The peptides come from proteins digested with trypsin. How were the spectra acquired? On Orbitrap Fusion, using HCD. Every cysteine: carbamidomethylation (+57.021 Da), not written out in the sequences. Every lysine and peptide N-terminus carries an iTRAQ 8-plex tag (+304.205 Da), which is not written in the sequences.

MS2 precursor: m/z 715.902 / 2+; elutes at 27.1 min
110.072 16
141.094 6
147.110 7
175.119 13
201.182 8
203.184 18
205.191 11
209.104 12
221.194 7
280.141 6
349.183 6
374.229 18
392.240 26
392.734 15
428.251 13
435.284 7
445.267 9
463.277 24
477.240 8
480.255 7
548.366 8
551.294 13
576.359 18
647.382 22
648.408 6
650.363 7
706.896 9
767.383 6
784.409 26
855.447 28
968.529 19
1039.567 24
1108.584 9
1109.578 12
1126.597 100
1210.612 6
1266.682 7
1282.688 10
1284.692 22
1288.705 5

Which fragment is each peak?
175.119 → y1+ +R
349.183 → y3+ +SS
477.240 → y4+ +Q
784.409 → y7+ +HAV
855.447 → y8+ +A
968.529 → y9+ +L
1039.567 → y10+ +A
392.240 → b1+ +S
463.277 → b2+ +A
576.359 → b3+ +L
392.734 → b5++ +AH
428.251 → b6++ +A
280.141 → y5-NH3++
767.383 → y7-NH3+
445.267 → b2-H2O+
435.284 → a2+
548.366 → a3+
706.896 → parent-H2O++
209.104 → internal-AH
110.072 → Imm-H

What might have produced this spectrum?
1. SALAHAVQSSR | 99%